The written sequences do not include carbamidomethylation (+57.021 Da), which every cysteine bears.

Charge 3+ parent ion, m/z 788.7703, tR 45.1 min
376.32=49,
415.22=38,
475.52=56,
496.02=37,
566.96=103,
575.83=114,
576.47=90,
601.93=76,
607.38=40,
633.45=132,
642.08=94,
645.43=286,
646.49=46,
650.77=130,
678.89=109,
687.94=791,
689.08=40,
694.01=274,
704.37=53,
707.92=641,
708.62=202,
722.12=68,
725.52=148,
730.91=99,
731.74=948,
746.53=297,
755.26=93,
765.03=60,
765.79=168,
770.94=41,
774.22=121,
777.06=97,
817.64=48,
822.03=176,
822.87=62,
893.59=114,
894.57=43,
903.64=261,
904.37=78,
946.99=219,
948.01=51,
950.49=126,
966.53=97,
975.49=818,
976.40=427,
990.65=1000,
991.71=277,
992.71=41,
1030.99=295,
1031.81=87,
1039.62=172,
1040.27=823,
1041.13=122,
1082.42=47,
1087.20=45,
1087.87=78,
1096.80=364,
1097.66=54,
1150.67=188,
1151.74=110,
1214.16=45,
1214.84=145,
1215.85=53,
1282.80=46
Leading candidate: no reliable match
Neutral mass: 2363.289 Da

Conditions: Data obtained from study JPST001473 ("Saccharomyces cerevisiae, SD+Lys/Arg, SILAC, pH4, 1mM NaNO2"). Origin (species): Saccharomyces cerevisiae. The sample: material: whole cells; medium: SD medium pH 4.0 with arginine and lysine; time: 1 h; extract: SDS-PAGE gel slice, trypsin digest; silac mix: light untreated control and heavy 1 mM NaNO2. Proteolysis was carried out with trypsin. For these measurements the instrument was LTQ Orbitrap and fragmentation was done by CID. Low-resolution MS/MS; allow 0.5 m/z on fragment masses.